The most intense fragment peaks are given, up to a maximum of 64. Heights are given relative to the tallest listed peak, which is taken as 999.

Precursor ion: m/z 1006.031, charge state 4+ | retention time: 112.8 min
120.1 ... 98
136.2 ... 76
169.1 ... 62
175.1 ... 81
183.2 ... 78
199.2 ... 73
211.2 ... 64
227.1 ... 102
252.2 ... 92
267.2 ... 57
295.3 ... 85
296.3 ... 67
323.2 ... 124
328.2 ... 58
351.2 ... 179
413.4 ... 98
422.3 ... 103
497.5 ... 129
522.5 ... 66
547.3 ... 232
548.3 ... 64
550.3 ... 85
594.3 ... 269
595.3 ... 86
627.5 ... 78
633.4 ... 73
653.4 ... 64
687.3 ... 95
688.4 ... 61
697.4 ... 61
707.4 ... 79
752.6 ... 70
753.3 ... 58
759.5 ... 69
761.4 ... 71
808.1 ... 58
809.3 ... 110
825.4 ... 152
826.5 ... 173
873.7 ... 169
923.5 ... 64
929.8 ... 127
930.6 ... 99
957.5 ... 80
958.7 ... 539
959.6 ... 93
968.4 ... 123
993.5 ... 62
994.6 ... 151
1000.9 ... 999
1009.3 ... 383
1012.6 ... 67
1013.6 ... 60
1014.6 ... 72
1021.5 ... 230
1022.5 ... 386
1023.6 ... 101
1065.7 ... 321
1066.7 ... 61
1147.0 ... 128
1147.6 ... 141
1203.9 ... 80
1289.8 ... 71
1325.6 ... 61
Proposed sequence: ILDAHM(ox)QPVPPGVAGDLYLTGIQLAQGYLGRPDLTASR isolated at M+1
Posterior probability: 55%
Other candidates: ILDAHM(ox)Q(deam)PVPPGVAGDLYLTGIQLAQGYLGRPDLTASR, probability 25%; ILDAHM(ox)QPVPPGVAGDLYLTGIQ(deam)LAQGYLGRPDLTASR, probability 5%
Observed mass: 4020.095 Da (M+1 peak)
Annotation, assuming the first:
120.1 ... 98 (unassigned)
136.2 ... 76 (imm. Y)
169.1 ... 62 (unassigned)
175.1 ... 81 (y1)
183.2 ... 78 (unassigned)
199.2 ... 73 (a2)
211.2 ... 64 (unassigned)
227.1 ... 102 (b2)
252.2 ... 92 (unassigned)
267.2 ... 57 (unassigned)
295.3 ... 85 (unassigned)
296.3 ... 67 (unassigned)
323.2 ... 124 (unassigned)
328.2 ... 58 (unassigned)
351.2 ... 179 (unassigned)
413.4 ... 98 (b7++)
422.3 ... 103 (unassigned)
497.5 ... 129 (unassigned)
522.5 ... 66 (unassigned)
547.3 ... 232 (y5)
548.3 ... 64 (y5 13C)
550.3 ... 85 (b5)
594.3 ... 269 (unassigned)
595.3 ... 86 (unassigned)
627.5 ... 78 (unassigned)
633.4 ... 73 (unassigned)
653.4 ... 64 (y12++)
687.3 ... 95 (unassigned)
688.4 ... 61 (unassigned)
697.4 ... 61 (b6)
707.4 ... 79 (unassigned)
752.6 ... 70 (unassigned)
753.3 ... 58 (unassigned)
759.5 ... 69 (y7)
761.4 ... 71 (unassigned)
808.1 ... 58 (b16++)
809.3 ... 110 (y15++)
825.4 ... 152 (b7)
826.5 ... 173 (unassigned)
873.7 ... 169 (y16++)
923.5 ... 64 (unassigned)
929.8 ... 127 (unassigned)
930.6 ... 99 (unassigned)
957.5 ... 80 (unassigned)
958.7 ... 539 (y18++)
959.6 ... 93 (unassigned)
968.4 ... 123 (y28+++)
993.5 ... 62 (unassigned)
994.6 ... 151 (unassigned)
1000.9 ... 999 (y29+++)
1009.3 ... 383 (y19++)
1012.6 ... 67 (unassigned)
1013.6 ... 60 (unassigned)
1014.6 ... 72 (unassigned)
1021.5 ... 230 (b9)
1022.5 ... 386 (unassigned)
1023.6 ... 101 (unassigned)
1065.7 ... 321 (y20++)
1066.7 ... 61 (unassigned)
1147.0 ... 128 (y21++)
1147.6 ... 141 (unassigned)
1203.9 ... 80 (unassigned)
1289.8 ... 71 (y24++)
1325.6 ... 61 (unassigned)

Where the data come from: The biological material was derived from Salmonella phage SPN3US. Sample details: material: cells; medium: M9CA medium with glucose. Digest: trypsin. The instrument used was Orbitrap Fusion Lumos. Fragment m/z values are accurate only to about 0.5.